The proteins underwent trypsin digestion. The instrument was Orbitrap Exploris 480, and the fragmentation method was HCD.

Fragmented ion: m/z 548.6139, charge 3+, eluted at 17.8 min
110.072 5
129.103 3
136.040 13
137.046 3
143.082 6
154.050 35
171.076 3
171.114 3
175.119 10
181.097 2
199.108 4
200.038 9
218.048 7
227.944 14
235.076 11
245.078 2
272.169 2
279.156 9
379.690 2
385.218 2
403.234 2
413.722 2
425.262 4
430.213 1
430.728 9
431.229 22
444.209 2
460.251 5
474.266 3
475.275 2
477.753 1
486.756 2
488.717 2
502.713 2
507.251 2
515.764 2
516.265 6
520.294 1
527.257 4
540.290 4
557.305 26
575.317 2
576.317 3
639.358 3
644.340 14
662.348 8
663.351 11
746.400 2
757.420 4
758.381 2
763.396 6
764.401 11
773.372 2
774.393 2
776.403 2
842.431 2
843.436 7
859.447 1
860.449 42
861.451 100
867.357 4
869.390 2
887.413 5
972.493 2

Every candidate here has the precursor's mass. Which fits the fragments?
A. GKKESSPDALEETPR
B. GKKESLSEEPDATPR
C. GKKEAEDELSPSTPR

Answer: C
Number of matched b and y ions: 2 for A, 3 for B and 10 for C.

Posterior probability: 0.99
Peaks accounted for: 557.305 (y5) | 644.340 (y6) | 175.119 (y1) | 279.156 (y5²⁺) | 460.251 (y4) | 887.413 (b8) | 757.420 (y7) | 379.690 (b7²⁺) | 444.209 (b8²⁺) | 272.169 (y2)
Looks chimeric with: SM(ox)PTSTALDR, charge 2, m/z 547.76; its peaks: 235.076 (b2) | 474.266 (y4) | 575.317 (y5) | 662.348 (y6) | 763.396 (y7) | 860.449 (y8)